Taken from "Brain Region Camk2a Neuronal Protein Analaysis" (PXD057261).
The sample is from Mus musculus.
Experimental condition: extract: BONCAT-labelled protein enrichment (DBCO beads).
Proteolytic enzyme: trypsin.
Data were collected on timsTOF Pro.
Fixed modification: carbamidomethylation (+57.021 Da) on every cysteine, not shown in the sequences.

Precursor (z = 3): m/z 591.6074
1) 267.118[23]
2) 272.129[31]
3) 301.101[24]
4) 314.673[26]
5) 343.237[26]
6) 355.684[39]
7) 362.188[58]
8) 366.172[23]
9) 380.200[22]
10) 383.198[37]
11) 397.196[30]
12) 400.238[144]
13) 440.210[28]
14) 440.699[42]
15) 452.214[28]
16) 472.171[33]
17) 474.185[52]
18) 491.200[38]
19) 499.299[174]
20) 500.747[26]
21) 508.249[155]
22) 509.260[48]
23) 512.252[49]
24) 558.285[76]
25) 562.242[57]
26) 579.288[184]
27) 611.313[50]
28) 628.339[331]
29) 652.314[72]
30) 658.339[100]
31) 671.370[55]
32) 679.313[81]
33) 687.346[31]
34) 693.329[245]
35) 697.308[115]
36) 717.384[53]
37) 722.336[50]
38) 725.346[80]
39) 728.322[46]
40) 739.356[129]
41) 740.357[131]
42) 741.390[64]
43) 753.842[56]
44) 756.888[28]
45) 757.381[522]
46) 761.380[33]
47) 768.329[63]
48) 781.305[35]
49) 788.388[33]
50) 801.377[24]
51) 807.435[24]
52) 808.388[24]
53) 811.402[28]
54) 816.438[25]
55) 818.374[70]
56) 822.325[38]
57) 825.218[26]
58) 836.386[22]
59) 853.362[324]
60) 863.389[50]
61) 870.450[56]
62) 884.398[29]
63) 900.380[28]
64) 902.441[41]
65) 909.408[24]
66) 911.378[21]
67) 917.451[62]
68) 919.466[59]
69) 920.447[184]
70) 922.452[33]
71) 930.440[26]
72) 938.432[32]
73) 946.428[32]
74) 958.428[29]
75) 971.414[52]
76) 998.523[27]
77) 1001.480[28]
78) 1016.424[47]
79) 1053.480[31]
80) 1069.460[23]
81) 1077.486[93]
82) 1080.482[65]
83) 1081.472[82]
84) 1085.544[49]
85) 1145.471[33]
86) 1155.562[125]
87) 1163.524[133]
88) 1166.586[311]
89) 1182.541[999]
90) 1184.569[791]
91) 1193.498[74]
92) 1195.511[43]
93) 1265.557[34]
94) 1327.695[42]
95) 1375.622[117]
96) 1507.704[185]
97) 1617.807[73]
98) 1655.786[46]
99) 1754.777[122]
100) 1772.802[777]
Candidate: HELQANCYEEVKD[-18.0106]R [85%]
PTMs: dehydration on D13
Molecular formula: C74H113N23O26S
Mass error: +3.1 ppm
Explained intensity: 40%
Bond coverage: 10 of 13
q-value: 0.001
Protein's organism: Mus musculus
Stretches of unproven order: V11-R14
Annotated peaks:
- 314.673: y5^2
- 362.188: b3-H2O
- 383.198: y3-NH3
- 452.214: y7-NH3^2
- 499.299: y4
- 508.249: b4
- 579.288: b5
- 611.313: y5-NH3
- 628.339: y5
- 693.329: b6
- 697.308: y11^2
- 740.357: y6-NH3
- 753.842: y12^2
- 757.381: y6
- 818.374: y13^2
- 853.362: b7
- 902.441: y7-H2O
- 920.447: y7
- 1016.424: b8
- 1080.482: y8
- 1145.471: b9
- 1265.557: y10
- 1375.622: y11-H2O
- 1772.802: prec